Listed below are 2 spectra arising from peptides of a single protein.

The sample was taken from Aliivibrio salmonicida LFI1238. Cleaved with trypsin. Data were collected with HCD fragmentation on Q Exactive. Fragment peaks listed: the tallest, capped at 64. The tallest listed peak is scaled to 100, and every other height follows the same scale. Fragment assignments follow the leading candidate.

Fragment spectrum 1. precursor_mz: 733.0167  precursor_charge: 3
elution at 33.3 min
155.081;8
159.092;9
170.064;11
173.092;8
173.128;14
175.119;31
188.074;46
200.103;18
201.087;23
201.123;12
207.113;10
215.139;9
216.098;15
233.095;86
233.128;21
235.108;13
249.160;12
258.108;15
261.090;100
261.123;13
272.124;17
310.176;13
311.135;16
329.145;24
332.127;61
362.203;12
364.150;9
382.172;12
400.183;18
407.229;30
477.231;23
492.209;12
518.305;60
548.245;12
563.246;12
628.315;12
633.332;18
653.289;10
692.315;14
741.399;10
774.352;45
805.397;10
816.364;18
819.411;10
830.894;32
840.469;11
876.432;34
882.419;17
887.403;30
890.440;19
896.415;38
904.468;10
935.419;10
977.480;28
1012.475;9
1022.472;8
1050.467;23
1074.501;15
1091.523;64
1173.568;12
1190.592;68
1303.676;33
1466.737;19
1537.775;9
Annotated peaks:
- y1, 175.12
- y5, 518.31
- y6, 633.33
- y7, 819.41
- y8, 876.43
- y9, 977.48
- y10, 1091.52
- y11, 1190.59
- y12, 1303.68
- y13, 1466.74
- y14, 1537.78
- b2, 261.09
- b3, 332.13
- y10-NH3, 1074.50
- y11-NH3, 1173.57
- a2, 233.10
- EA-CO internal, 173.09
- AAG internal, 200.10
- EA internal, 201.09
- AY-CO internal, 207.11
- NT internal, 216.10
- AY internal, 235.11
- GAE internal, 258.11
- EAA internal, 272.12
- EAAG internal, 329.15
- EAY internal, 364.15
- EAYI internal, 477.23
- immonium W, 159.09
Best hit: MEAAGAEAYIVNTGWN[Deamidated]GTGKR (prob. 99%)

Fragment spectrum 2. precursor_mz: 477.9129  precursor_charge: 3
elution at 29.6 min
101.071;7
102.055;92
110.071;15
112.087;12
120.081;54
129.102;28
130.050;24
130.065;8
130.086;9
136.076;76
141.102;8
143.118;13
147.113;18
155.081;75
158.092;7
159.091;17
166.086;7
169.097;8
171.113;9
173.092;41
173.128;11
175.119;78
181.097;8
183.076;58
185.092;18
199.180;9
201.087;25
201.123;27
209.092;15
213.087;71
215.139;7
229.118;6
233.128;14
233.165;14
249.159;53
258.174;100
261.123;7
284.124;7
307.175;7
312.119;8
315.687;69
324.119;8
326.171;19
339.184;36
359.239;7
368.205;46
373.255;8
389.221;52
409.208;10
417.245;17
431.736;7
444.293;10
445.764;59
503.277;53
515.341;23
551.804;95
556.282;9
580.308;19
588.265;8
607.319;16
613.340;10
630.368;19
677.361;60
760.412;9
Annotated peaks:
- y1, 175.12
- y4, 515.34
- y4²⁺, 258.17
- y5, 630.37
- y5²⁺, 315.69
- y6²⁺, 389.22
- y7²⁺, 445.76
- y8²⁺, 503.28
- y9²⁺, 551.80
- y9³⁺, 368.21
- b2, 201.09
- y1-NH3, 158.09
- y5-NH3, 613.34
- y5-NH3²⁺, 307.18
- y6-NH3, 760.41
- y10-H2O²⁺, 607.32
- b2-H2O, 183.08
- b3-H2O, 312.12
- a1, 102.06
- a2, 173.09
- PD-CO internal, 185.09
- DI-CO internal, 201.12
- PD internal, 213.09
- DI internal, 229.12
- PDI internal, 326.17
- PDIFN[Deamidated] internal, 588.27
- immonium R-NH3, 112.09
- immonium F, 120.08
Best hit: EAEPDIFN[Deamidated]AIRR (prob. 99%)

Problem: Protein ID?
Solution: Phosphoenolpyruvate carboxykinase (ATP) (pckA, B6EGP7).

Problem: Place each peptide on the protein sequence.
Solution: EAEPDIFNAIRR (295-306), MEAAGAEAYIVNTGWNGTGKR (429-449).

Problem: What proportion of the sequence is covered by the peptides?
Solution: The peptides include 33 of the 541 residues of the protein (6%).